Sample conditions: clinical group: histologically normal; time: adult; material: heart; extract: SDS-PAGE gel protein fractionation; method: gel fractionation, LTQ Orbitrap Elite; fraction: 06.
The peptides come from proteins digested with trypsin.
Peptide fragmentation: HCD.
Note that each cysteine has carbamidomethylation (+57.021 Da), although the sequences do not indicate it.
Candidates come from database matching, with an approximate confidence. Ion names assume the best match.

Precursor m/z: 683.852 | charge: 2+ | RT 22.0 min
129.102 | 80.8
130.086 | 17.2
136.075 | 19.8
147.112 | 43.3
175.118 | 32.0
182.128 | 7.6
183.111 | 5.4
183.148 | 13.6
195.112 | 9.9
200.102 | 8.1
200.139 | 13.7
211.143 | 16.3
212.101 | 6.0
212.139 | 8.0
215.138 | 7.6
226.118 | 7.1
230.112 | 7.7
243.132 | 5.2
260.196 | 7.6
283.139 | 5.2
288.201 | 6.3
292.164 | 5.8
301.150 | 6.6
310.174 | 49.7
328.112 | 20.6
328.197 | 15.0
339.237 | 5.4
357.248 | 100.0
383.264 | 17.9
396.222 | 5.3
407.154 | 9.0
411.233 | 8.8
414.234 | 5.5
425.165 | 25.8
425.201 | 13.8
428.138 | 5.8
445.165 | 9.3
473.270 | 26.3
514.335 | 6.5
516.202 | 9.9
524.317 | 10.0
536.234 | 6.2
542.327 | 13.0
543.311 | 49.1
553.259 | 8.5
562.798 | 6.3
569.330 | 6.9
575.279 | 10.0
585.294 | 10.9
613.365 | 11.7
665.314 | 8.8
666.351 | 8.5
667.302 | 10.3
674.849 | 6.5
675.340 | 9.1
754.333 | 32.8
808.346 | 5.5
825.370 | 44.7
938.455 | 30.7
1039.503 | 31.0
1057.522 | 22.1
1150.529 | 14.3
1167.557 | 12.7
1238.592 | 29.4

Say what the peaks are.
y1-H2O = 129.102, y1-NH3 = 130.086, immonium Y = 136.075, y1 = 147.112, b2-H2O = 182.128, b2-NH3 = 183.111, int AQ = 200.102, b2 = 200.139, int QT-H2O = 212.101, int TL = 215.138, int QT = 230.112, int AQT-H2O = 283.139, y2-H2O = 292.164, int AQT = 301.150, y2 = 310.174, b3 = 328.197, int QDY = 407.154, b4-H2O = 411.233, int AQTL = 414.234, y3 = 425.201, int SNQD = 445.165, a5 = 514.335, b5-H2O = 524.317, y4-NH3 = 536.234, b5 = 542.327, y4 = 553.259, y10-H2O++ = 575.279, b6 = 613.365, y5 = 667.302, parent-H2O++ = 674.849, parent-NH3++ = 675.340, y6 = 754.333, y7-NH3 = 808.346, y7 = 825.370, y8 = 938.455, y9 = 1039.503, b10 = 1057.522, y10-NH3 = 1150.529, y10 = 1167.557, y11 = 1238.592

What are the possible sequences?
{"KAQTLASNQDYK": 0.99}

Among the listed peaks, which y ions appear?
y1, y2, y3, y4, y5, y6, y7, y8, y9, y10 and y11.

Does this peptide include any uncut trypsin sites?
Missed sites: 1, after K1.

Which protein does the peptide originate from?
Nebulin-related-anchoring protein (NRAP, Q86VF7), residues 1128 to 1139.

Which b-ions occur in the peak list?
b2, b3, b5, b6 and b10.